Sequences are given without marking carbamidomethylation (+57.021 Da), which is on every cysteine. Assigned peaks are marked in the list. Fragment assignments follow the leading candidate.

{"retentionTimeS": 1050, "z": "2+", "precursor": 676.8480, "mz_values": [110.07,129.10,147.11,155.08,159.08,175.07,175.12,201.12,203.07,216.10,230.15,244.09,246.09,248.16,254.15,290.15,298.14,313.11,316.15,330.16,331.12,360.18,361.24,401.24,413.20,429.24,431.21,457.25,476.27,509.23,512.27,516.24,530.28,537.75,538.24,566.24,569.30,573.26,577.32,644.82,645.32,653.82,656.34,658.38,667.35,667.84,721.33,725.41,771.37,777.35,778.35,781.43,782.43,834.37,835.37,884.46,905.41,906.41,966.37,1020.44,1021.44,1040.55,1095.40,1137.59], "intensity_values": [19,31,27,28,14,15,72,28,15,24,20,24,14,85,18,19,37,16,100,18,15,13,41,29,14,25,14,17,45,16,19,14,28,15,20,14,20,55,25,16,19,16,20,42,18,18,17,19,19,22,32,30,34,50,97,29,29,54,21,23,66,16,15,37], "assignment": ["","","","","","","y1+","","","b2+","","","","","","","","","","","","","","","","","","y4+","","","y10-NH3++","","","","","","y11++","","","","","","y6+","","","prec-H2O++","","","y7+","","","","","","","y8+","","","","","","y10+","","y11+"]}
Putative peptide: SQPGVLDAQPGQR (very strong)
Mods: none
Chemical formula: C56H93N19O20
Precursor mass error: -2.2 ppm
Backbone bonds with an ion: 7 of 12
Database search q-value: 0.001
Source protein: Papilin (PAPLN, A0AAA9RVQ1)
Apparently also in the isolation window: DSQDAGGFGPEDR (2+, m/z 675.78): 203.07 is b2+, 290.15 is y2+, 331.12 is b3+, 516.24 is y4+, 573.26 is y5+, 777.35 is y7+, 834.37 is y8+, 905.41 is y9+, 1020.44 is y10+

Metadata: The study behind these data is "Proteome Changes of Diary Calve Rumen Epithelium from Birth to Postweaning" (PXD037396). Sample source (organism): Bos taurus. Sample details: strain: Holstein; material: rumen epithelium. The proteins were cleaved with trypsin. Mass spectrometer: Q Exactive HF. Fragmentation method: HCD.